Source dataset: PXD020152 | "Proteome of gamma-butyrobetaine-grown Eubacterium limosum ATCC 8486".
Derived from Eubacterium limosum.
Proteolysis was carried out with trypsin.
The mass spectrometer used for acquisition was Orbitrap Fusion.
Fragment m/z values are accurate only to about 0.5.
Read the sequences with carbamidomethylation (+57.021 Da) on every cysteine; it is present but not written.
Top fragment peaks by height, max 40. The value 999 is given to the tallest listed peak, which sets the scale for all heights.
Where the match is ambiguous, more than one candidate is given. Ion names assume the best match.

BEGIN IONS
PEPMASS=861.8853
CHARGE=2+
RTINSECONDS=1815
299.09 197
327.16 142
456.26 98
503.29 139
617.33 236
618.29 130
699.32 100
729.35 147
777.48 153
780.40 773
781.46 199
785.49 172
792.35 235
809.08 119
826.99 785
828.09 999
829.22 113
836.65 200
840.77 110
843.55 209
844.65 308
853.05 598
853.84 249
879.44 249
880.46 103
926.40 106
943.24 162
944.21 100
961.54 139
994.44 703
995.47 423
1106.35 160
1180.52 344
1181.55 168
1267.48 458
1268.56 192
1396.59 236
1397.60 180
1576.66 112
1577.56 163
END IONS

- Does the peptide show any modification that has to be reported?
  No, none.

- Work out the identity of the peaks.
  503.29 → y4+
617.33 → y5+
780.40 → y6+
879.44 → y7+
994.44 → y8+
1180.52 → y9+
1267.48 → y10+
1396.59 → y11+
699.32 → y11++
327.16 → b2+
456.26 → b3+
729.35 → b5+
943.24 → b7+
1106.35 → b8+
1576.66 → b12+
299.09 → a2+
853.05 → precursor-H2O++
781.46 → y6+ 13C
880.46 → y7+ 13C
944.21 → b7+ 13C
995.47 → y8+ 13C
1181.55 → y9+ 13C
1268.56 → y10+ 13C
1397.60 → y11+ 13C

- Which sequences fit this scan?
  YYESWDVYNEQVK (99%)

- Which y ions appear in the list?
  y4, y5, y6, y7, y8, y9, y10 and y11.

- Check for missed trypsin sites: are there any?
  The peptide contains none.

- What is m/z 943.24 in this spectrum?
  What appears at m/z 943.24 is b7+, namely the first 7 residues (YYESWDV), charge 1+.